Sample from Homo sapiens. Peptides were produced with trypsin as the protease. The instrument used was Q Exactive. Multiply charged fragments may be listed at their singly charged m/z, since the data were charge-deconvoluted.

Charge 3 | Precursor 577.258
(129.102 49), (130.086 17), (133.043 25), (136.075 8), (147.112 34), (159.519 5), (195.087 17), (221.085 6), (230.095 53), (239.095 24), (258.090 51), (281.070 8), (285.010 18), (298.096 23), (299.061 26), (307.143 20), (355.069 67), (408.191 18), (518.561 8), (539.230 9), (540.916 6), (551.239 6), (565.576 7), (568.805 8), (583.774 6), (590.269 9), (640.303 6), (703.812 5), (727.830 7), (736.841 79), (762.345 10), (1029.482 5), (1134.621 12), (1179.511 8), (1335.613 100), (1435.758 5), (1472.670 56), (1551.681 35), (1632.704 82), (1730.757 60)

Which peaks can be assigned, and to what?
- y1 +K, 147.112
- y2 +C[Carbamidomethyl], 307.143
- y3 +T, 408.191
- y6 +PQE, 762.345
- y9(2+) +TC[Carbamidomethyl]R, 590.269
- y11 +GV, 1335.613
- y12 +H, 1472.670
- y12(2+), 736.841
- y13 +C[Carbamidomethyl], 1632.704
- b2 +PC[Carbamidomethyl], 258.090
- b5 +HGV, 551.239
- y1-18, 129.102
- y1-17, 130.086
- y12-18(2+), 727.830
- a2, 230.095
- internal HG, 195.087
- internal C[Carbamidomethyl]H, 298.096
- imm. C(cam), 133.043

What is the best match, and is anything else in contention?
PC[Carbamidomethyl]HGVTC[Carbamidomethyl]RPQETC[Carbamidomethyl]K - very strong

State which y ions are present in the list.
y1, y2, y3, y6, y9, y11, y12 and y13.